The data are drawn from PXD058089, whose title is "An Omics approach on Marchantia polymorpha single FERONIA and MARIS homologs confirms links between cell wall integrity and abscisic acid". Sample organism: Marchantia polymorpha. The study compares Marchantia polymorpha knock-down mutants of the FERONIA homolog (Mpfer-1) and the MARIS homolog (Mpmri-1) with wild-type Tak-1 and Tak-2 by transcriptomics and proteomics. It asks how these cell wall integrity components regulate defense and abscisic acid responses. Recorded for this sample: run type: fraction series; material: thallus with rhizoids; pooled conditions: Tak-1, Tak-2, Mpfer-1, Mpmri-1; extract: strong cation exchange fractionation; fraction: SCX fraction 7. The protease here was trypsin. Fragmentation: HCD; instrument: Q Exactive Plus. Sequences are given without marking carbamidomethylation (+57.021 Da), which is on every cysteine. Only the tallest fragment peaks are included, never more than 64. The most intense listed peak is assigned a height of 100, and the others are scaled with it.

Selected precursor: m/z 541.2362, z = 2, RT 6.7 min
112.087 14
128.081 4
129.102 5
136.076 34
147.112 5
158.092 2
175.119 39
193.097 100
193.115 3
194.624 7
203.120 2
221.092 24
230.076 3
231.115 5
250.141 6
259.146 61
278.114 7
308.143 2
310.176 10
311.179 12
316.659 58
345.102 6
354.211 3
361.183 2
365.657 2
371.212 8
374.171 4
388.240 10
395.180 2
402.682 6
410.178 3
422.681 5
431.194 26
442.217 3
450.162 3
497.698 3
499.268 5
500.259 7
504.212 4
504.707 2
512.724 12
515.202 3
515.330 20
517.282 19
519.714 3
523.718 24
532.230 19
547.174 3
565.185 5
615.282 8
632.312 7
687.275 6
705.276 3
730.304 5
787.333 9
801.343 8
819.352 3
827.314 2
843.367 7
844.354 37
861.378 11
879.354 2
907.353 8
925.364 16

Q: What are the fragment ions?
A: 193.10: a2, 316.66: y5(2+), 175.12: y1, 844.35: y8-NH3, 136.08: immonium Y, 431.19: y8(2+), 221.09: b2, 532.23: precursor-H2O(2+), 517.28: y4, 112.09: immonium R-NH3, 512.72: y9(2+), 861.38: y8, 388.24: y3, 787.33: y7-NH3, 907.35: b9, 615.28: y5-NH3, 371.21: y3-NH3, 278.11: b3, 632.31: y5, 500.26: y4-NH3, 843.37: y8-H2O, 345.10: internal-GGDD, 402.68: y7(2+), 730.30: y6-NH3, 565.19: b6, 422.68: y8-NH3(2+), 499.27: y4-H2O, 504.21: y9-NH3(2+), 374.17: y6(2+), 547.17: b6-H2O, 230.08: internal-GGD, 450.16: b5, 308.14: y5-NH3(2+), 365.66: y6-NH3(2+), 158.09: y1-NH3, 879.35: a9

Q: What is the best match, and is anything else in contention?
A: GYGGDDEGRR
ID confidence: 0.99

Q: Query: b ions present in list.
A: b2, b3, b5, b6 and b9.

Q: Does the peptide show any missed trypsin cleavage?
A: Missed cleavage count: 1; located after R9.

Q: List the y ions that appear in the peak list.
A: y1, y3, y4, y5, y6, y7, y8 and y9.

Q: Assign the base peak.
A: The ion a2 accounts for m/z 193.097: the first 2 residues (GY), charge 1+, minus CO.